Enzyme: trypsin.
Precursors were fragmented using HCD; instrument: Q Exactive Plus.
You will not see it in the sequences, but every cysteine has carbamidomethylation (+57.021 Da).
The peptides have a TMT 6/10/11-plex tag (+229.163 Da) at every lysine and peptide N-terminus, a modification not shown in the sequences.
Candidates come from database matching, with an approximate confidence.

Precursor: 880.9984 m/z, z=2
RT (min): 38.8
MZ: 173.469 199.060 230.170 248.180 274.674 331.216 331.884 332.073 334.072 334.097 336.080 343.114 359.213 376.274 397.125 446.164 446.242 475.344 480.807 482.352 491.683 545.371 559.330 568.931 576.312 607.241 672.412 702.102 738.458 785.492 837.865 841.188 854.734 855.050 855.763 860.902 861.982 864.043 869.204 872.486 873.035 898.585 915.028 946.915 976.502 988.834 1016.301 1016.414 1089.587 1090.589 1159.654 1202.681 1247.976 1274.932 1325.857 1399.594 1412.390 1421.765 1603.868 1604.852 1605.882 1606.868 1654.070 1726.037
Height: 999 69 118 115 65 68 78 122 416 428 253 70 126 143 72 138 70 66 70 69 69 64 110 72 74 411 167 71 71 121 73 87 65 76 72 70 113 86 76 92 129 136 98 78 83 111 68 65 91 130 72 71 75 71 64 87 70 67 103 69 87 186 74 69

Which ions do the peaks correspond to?
230.170,tag ion
331.216,a(1)
359.213,b(1)
446.242,b(2)
559.330,b(3)
576.312,y(5)
672.412,b(4)
785.492,b(5)
872.486,precursor-NH3++
898.585,b(6)
976.502,y(9)
1089.587,y(10)
1202.681,y(11)

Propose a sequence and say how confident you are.
1. ESIILIASENVTSR: 99%